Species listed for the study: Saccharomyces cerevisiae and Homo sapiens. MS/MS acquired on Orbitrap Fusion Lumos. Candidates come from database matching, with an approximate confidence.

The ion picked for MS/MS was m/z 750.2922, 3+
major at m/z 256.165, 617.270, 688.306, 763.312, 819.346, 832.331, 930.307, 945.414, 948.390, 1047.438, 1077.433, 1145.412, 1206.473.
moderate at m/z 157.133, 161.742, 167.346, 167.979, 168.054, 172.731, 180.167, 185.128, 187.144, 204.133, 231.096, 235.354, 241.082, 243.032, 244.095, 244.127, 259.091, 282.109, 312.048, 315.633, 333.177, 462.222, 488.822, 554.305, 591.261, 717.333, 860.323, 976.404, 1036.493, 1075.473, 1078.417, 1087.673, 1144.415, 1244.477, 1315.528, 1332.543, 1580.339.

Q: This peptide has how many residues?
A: Length: 19 residues.

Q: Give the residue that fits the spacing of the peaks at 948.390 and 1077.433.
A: The residue matching the gap of 129.043 is glutamate (E), residue mass 129.043.

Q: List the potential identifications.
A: REMEAAMEEEIS(+79.97)GDEEEGK
How sure: 99%

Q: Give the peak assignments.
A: b6 688.306; b10 1206.473; b7 819.346; b8 948.390; y8-H3PO4 832.331; y9-H3PO4 945.414; y8 930.307; b9 1077.433; y7 763.312; b5 617.270; y2 204.133; y3 333.177; y12-H3PO4 1332.543; internal EE-H2O 241.082; internal EE 259.091; y5 591.261; y4 462.222; internal EE-CO 231.096

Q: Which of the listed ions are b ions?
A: b5, b6, b7, b8, b9 and b10.

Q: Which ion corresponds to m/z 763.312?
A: m/z 763.312 = y7; the last 7 residues (GDEEEGK), charge 1+.